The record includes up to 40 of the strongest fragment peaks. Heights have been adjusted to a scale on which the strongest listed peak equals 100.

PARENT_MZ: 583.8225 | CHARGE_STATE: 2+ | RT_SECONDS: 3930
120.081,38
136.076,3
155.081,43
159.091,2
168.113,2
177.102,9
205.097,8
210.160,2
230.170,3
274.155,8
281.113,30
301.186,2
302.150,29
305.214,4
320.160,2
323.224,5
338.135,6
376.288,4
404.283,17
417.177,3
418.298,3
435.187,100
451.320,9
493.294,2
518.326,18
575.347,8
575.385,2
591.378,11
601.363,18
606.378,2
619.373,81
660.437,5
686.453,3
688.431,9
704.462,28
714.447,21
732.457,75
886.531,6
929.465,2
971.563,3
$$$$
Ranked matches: {"(tmtpro)-VNTIPGFD": "99%"}
Mods: a TMTpro tag on the N-terminus; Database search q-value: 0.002; Source protein: Propionyl-CoA carboxylase alpha chain, mitochondrial (Pcca, Q91ZA3); Residues: 185-192; Organism: Mus musculus; Observed mass: 1165.630 Da; Specificity: one end was not made by the enzyme; Order not fixed by the main ion series: F7-D8
Matched peaks: 435.187 (y4) | 619.373 (b3) | 732.457 (b4) | 155.081 (int. PG) | 120.081 (immonium F) | 281.113 (y2) | 302.150 (int. PGF) | 704.462 (a4) | 714.447 (b4-H2O) | 601.363 (b3-H2O) | 518.326 (b2) | 404.283 (b1) | 591.378 (a3) | 177.102 (int. GF-CO) | 205.097 (int. GF) | 886.531 (b6) | 338.135 (y3) | 376.288 (a1) | 305.214 (whole tag) | 417.177 (y4-H2O)

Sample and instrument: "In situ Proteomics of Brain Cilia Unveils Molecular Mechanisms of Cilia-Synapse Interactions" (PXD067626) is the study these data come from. Source species: Mus musculus. Sample conditions: extract: streptavidin-enriched biotinylated proteins; fraction: fraction 9. The peptides come from proteins digested with trypsin. Fragmentation was carried out by HCD.